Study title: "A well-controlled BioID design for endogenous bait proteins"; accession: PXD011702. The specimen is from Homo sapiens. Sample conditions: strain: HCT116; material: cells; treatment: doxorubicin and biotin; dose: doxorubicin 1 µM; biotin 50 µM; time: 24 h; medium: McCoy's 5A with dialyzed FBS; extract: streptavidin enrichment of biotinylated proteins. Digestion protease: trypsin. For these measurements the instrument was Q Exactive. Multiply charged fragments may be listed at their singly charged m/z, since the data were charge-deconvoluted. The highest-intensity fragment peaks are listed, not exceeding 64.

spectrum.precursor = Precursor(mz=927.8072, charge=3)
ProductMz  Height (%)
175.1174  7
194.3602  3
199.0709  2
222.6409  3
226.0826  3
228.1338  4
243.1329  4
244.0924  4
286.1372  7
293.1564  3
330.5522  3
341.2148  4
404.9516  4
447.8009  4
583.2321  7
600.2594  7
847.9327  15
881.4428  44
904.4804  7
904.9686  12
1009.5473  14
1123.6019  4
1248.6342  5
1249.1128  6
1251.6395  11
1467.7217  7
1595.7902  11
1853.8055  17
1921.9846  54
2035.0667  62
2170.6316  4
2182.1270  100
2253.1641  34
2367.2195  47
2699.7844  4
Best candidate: GDLENAFLNLVQCIQNKPLYFADR (confident, 99%)
Modified residues: none
Calculated monoisotopic mass: 2780.3956 Da
Mass error: +1.5 ppm
Intensity explained: 87%
Protein: Annexin A2 (ANXA2, P07355)
Location: 250-273
Species: Homo sapiens
Ions assigned: 2182.1270 -> y18, 2035.0667 -> y17, 1921.9846 -> y16, 2367.2195 -> y20, 881.4428 -> y7, 2253.1641 -> y19, 847.9327 -> y14(2+), 1009.5473 -> y8, 1595.7902 -> y13, 1251.6395 -> y10, 904.4804 -> y15(2+), 1467.7217 -> y12, 583.2321 -> b6-NH3, 175.1174 -> y1, 286.1372 -> b3, 600.2594 -> b6, 1248.6342 -> y21(2+), 341.2148 -> int. LNL, 228.1338 -> int. LN, 243.1329 -> int. LE, 244.0924 -> int. EN, 226.0826 -> int. EN-H2O